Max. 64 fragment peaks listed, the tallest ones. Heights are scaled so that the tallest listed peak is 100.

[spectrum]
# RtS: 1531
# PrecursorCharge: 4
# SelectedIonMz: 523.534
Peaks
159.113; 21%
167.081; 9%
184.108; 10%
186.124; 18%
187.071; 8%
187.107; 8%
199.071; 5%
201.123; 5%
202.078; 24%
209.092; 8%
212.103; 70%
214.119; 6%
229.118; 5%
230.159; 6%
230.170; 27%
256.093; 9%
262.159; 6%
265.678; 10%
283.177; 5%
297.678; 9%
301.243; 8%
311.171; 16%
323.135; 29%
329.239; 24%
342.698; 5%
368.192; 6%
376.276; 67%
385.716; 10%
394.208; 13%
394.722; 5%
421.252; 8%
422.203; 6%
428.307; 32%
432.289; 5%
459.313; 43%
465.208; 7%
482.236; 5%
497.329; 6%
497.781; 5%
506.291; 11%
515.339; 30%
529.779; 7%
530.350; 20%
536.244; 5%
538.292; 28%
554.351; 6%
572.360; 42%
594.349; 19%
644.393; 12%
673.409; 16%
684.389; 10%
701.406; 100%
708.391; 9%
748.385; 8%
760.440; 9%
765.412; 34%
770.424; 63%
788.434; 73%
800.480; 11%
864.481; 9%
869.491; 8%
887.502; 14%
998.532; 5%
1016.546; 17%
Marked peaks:
mz,ion
701.406,b5+
788.434,b6+
212.103,int(PN)
376.276,y1+
770.424,b6-H2O+
459.313,y2-CH4SO+
572.360,b4+
765.412,y5+
428.307,b2+
515.339,b3+
538.292,y8++
230.170,intact tag
329.239,b1+
159.113,int(VS-CO)
530.350,y3-CH4SO+
594.349,y3+
186.124,int(NV-CO)
1016.546,b8+
673.409,a5+
311.171,int(PNV)
887.502,b7+
644.393,y4-CH4SO+
506.291,y8-CH4SO++
800.480,y6-CH4SO+
184.108,int(PN-CO)
265.678,y3-CH4SO++
760.440,a6+
297.678,y3++
708.391,y4+
864.481,y6+
187.107,int(VS)
301.243,a1+
748.385,y5-NH3+
187.071,int(GE)
869.491,b7-H2O+
529.779,y8-NH3++
554.351,b4-H2O+
230.159,y2-CH4SO++
214.119,int(NV)
368.192,int(PNVG)
497.329,b3-H2O+
262.159,y2++
998.532,b8-H2O+
229.118,int(VE)
201.123,int(VE-CO)
482.236,int(PNVGN)
Best candidate: (+229.16)-VVSGESVEPNVGNAM(+15.99)K(+229.16) (firm, 99%)
Formula: C83[13C]8H153N21[15N]2O30S; Calculated monoisotopic mass: 2090.1084 Da; Matched intensity: 85%; Bond coverage: 14 of 15; Precursor neutral mass: 2090.107 Da

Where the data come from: The biological material was derived from Chryseobacterium sp. P567. Sample details: strain: WX1; material: cells; time: 24 h; medium: doxycycline degradation medium. Proteins were cut into peptides with trypsin. Fragmentation was carried out by HCD, with Orbitrap Exploris 480 as the instrument.